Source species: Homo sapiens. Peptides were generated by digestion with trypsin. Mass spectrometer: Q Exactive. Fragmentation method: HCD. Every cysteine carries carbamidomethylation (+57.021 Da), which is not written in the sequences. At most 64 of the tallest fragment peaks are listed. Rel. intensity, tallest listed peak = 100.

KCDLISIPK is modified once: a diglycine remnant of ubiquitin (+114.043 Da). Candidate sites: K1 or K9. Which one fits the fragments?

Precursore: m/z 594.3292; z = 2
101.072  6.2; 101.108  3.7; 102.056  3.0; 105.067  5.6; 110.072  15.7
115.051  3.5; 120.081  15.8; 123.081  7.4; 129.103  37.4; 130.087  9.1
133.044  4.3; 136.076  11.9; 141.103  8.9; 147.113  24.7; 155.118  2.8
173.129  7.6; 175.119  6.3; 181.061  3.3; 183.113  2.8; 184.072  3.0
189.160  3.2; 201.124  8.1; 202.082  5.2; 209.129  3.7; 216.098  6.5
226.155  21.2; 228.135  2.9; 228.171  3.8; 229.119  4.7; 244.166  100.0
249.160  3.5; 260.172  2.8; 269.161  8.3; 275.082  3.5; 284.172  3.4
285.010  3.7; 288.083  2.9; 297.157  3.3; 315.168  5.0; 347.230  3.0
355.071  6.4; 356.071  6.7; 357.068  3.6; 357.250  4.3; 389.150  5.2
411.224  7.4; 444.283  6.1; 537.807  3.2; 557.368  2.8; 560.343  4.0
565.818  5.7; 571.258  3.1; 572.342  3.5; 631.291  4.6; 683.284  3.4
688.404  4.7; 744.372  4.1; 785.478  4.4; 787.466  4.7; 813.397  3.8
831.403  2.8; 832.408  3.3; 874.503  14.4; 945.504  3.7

The site is K1, that is, K(gg)CDLISIPK. Localization to K1 is in line with y1 at 147.113, y2 at 244.166 and y4 at 444.283; localization to K9 is not.

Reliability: 99%
Assigned peaks: 101.108 Imm-K; 129.103 y1-H2O; 130.087 y1-NH3; 133.044 Imm-C(cam); 147.113 y1; 226.155 y2-H2O; 244.166 y2; 357.250 y3; 389.150 internal CDL; 444.283 y4; 557.368 y5; 631.291 b4; 744.372 b5; 785.478 y7; 813.397 b6-H2O; 831.403 b6; 945.504 y8
Probably mixed in: GGSISVQVNSIK, charge 2, m/z 594.83; its peaks: 115.051 b2; 202.082 b3; 315.168 b4; 347.230 y3; 560.343 y5; 688.404 y6; 787.466 y7; 874.503 y8